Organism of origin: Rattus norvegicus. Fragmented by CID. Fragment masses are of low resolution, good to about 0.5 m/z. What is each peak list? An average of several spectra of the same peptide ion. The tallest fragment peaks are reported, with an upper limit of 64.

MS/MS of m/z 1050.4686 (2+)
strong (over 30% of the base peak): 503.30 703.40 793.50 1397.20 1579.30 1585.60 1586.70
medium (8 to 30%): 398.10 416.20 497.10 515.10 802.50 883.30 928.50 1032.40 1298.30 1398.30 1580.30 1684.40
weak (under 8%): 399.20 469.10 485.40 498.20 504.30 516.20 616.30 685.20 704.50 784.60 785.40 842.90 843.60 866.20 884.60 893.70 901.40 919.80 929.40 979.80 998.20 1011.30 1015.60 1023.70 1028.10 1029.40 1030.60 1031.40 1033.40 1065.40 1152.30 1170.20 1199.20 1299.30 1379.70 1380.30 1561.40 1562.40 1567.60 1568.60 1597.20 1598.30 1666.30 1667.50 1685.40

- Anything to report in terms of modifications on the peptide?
  Yes, the following: cyclised carbamidomethylation on C1.

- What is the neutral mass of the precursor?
  2098.923 Da, calculated as (m/z − 1.00728) × 2.

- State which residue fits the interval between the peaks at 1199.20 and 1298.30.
  The peaks are 99.10 apart, matching valine (V) with residue mass 99.07.

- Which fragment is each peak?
  398.10 -> b(4)-H2O or y(4)-H2O, 416.20 -> y(4), 497.10 -> b(5)-H2O, 503.30 -> y(5), 504.30 -> y(5) 13C, 515.10 -> b(5), 516.20 -> b(5) 13C, 616.30 -> y(6), 685.20 -> y(7)-H2O, 703.40 -> y(7), 704.50 -> y(7) 13C, 793.50 -> y(15) 2+, 802.50 -> y(8), 842.90 -> y(16) 2+, 883.30 -> y(9)-H2O, 901.40 -> y(9), 1011.30 -> y(10)-H2O, 1029.40 -> y(10), 1199.20 -> b(11), 1298.30 -> b(12), 1299.30 -> b(12) 13C, 1380.30 -> b(13)-NH3, 1397.20 -> b(13), 1398.30 -> b(13) 13C, 1567.60 -> y(15)-H2O, 1585.60 -> y(15), 1586.70 -> y(15) 13C, 1684.40 -> b(16) or y(16)

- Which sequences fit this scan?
  C[Pyro-carbamidomethyl]GNTVPDDDNQVVSLSPGSR, confident, 99%

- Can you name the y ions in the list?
  y4, y5, y6, y7, y8, y9, y10, y15 and y16.

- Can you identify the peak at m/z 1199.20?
  The signal at m/z 1199.20 is annotated b(11): the first 11 residues (CGNTVPDDDNQ), charge 1+.

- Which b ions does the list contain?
  b5, b11, b12 and b13.